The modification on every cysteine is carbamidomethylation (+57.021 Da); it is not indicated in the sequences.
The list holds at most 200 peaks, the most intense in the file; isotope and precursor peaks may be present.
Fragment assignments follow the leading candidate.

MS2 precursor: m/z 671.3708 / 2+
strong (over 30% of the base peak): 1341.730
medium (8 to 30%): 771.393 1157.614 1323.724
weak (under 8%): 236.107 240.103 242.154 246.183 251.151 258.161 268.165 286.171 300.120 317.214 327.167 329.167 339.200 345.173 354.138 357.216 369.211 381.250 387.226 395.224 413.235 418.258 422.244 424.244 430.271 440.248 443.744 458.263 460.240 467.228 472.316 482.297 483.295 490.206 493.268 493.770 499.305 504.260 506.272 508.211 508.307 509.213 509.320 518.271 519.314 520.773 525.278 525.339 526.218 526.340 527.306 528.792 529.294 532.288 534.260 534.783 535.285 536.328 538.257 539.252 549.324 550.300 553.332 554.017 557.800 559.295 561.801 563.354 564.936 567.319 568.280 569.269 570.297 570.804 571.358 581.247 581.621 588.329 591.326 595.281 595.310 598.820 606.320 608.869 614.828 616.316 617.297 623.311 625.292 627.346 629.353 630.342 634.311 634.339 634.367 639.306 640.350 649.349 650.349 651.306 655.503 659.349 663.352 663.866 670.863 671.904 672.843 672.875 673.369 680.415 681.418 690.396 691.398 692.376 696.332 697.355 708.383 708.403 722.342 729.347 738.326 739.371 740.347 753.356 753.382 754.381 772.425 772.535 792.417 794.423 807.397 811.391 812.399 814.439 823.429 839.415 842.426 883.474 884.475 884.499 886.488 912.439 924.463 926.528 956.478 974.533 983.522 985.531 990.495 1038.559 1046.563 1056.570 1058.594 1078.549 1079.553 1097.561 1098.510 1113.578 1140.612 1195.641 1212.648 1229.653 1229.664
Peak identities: [(1341.730, "prec"), (1157.614, "y11"), (771.393, "y7"), (440.248, "b5-H2O"), (634.339, "y6"), (985.531, "y9"), (614.828, "y12 2+"), (1078.549, "b11-H2O"), (458.263, "b5"), (345.173, "int. ATAT"), (519.314, "y5"), (528.792, "y10 2+"), (823.429, "b8"), (884.475, "y8"), (708.403, "b7"), (357.216, "b4"), (553.332, "b6-H2O"), (570.297, "y11-H2O 2+"), (606.320, "y12-NH3 2+"), (268.165, "b3-H2O"), (529.294, "y10 2+ isotope"), (418.258, "y4"), (570.804, "y11-H2O 2+ isotope"), (339.200, "b4-H2O"), (286.171, "b3"), (1056.570, "y10"), (753.382, "y7-H2O"), (924.463, "b9"), (754.381, "y7-H2O isotope"), (246.183, "y2"), (493.268, "y9 2+"), (690.396, "b7-H2O"), (387.226, "int. TATI"), (317.214, "y3"), (504.260, "b10-H2O 2+"), (1079.553, "b11-H2O isotope"), (1195.641, "b12"), (1038.559, "y10-H2O"), (354.138, "int. HN[+0.9840]T"), (467.228, "int. TIHN[+0.9840]"), (691.398, "b7-H2O isotope")]
Putative IDs: {"LATATIHN[+0.9840]TTAVK": "99%"}
Mods: deamidation on N8; Monoisotopic mass: 1340.7300 Da; Explained intensity: 65%; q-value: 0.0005; Observed mass: 1340.727 Da; Residues whose order the peaks leave open: none

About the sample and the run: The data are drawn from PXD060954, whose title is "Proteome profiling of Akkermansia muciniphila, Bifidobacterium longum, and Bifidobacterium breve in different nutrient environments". The analysed material came from Akkermansia muciniphila ATCC BAA-835. Enzyme: trypsin. Source instrument: timsTOF Pro.